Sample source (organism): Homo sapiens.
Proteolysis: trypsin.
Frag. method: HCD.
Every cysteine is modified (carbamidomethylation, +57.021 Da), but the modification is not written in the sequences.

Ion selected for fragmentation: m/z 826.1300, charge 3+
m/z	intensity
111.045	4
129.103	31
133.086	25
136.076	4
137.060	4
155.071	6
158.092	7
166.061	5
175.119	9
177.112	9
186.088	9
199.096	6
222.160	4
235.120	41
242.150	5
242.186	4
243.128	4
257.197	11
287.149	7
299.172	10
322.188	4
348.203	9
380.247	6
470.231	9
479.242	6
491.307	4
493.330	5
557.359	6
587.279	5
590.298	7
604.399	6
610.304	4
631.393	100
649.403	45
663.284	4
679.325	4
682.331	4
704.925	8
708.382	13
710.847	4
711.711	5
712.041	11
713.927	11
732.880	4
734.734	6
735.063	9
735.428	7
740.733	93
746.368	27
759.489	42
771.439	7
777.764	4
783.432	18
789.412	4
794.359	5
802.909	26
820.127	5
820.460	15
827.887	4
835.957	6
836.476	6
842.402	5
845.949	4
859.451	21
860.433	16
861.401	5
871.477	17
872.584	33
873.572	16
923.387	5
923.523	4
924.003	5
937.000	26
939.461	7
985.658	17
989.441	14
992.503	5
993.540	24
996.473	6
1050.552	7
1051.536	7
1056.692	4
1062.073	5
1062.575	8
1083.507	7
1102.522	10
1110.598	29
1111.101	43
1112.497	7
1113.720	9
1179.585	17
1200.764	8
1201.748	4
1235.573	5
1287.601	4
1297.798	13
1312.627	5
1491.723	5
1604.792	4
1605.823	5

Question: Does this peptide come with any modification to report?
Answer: No modifications to list.

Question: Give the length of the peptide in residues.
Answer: The peptide is 22 residues long.

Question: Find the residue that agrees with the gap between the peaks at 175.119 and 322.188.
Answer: Difference 147.069, in line with phenylalanine (F) (residue mass 147.068).

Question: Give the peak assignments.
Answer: 175.119 [y1 +R], 322.188 [y2 +F], 631.393 [y5 +PLV], 759.489 [y6 +K], 380.247 [y6^2], 985.658 [y8 +LL], 493.330 [y8^2], 1056.692 [y9 +A], 1113.720 [y10 +G], 557.359 [y10^2], 1297.798 [y12 +PS], 649.403 [y12^2], 713.927 [y13^2 +E], 771.439 [y14^2 +D], 835.957 [y15^2 +E], 871.477 [y16^2 +A], 937.000 [y17^2 +M], 993.540 [y18^2 +L], 1062.073 [y19^2 +H], 708.382 [y19^3], 1110.598 [y20^2 +P], 740.733 [y20^3], 783.432 [y21^3 +K], 257.197 [b2 +KK], 129.103 [b2^2], 491.307 [b4 +PH], 604.399 [b5 +L], 735.428 [b6 +M], 1050.552 [b9 +AED], 1179.585 [b10 +E], 590.298 [b10^2], 682.331 [b12^2 +PS], 710.847 [b13^2 +G], 1491.723 [b14 +A], 746.368 [b14^2], 802.909 [b15^2 +L], 859.451 [b16^2 +L], 158.092 [y1-17], 704.925 [y13-18^2], 820.127 [prec-18^3], 820.460 [prec-17^3], 235.120 [int(PH)], 242.150 [int(GAL)], 242.186 [int(LK)], 348.203 [int(PHL)], 479.242 [int(PHLM)], 679.325 [int(PHLMAE)], 1062.575 [y19^2 isotope], 1111.101 [y20^2 isotope]

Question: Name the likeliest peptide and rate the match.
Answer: KKPHLMAEDEPSGALLKPLVFR (confident, 99%)